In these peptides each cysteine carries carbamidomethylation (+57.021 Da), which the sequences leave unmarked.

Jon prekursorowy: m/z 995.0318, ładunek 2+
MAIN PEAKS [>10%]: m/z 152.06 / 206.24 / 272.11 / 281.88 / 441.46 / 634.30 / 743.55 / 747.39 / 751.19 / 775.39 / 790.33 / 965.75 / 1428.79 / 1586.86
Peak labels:
- 272.11: b3-18
- 634.30: y6
- 747.39: y7
- 1428.79: y14
- 1586.86: y16
Matches:
#1 MTGISAPSLSLALLPDTSSK (toss-up)

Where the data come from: Sample origin: Caenorhabditis elegans. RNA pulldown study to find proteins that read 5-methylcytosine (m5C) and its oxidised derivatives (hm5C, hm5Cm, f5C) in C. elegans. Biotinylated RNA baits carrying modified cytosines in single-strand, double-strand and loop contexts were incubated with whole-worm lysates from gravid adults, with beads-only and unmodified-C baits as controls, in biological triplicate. Enzyme: trypsin. Source instrument: Q Exactive. These are deconvoluted peaks, so an ion of higher charge, the precursor included, can appear at its 1+ m/z.